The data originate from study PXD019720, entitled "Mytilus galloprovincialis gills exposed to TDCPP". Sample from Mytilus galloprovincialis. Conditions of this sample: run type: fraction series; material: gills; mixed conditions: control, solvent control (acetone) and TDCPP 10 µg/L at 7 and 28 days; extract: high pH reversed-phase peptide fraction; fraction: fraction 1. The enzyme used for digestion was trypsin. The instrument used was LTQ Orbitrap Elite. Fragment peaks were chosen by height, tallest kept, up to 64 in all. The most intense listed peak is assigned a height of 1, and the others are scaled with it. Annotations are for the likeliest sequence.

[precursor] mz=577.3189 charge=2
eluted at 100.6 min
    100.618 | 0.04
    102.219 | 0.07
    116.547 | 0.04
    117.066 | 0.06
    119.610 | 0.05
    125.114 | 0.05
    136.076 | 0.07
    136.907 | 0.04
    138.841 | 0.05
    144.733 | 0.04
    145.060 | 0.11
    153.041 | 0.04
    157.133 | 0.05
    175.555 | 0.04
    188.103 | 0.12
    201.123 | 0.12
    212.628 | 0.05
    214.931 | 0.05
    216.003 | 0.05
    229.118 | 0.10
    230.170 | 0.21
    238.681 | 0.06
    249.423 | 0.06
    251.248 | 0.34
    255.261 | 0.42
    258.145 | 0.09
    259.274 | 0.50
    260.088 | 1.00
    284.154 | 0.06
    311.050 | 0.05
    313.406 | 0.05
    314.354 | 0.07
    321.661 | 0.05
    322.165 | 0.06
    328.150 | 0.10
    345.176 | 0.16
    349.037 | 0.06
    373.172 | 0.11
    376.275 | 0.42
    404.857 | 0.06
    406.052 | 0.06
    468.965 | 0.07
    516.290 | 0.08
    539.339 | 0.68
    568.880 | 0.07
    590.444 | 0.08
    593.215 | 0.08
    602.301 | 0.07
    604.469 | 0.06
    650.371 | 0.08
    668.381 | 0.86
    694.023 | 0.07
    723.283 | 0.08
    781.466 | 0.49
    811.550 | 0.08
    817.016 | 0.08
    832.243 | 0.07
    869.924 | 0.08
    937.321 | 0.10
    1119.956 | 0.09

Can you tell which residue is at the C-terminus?
It is lysine (K).

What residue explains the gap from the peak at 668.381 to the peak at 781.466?
The distance between the peaks is 113.085, which fits the residue mass of leucine or isoleucine (L/I), 113.084.

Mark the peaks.
a2 (117.066) | Imm-Y (136.076) | b2 (145.060) | int(DL-CO) (201.123) | int(DL) (229.118) | intact tag (230.170) | b3 (260.088) | a4 (345.176) | b4 (373.172) | y1 (376.275) | y2 (539.339) | y3-H2O (650.371) | y3 (668.381) | y4 (781.466)

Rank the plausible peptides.
SGDLLEYK[TMT6plex]
ID confidence: 0.99
Other candidates: n/a

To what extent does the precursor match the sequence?
That is an error of +0.3 ppm, since the calculated m/z is 577.3187.

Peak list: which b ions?
b2, b3 and b4.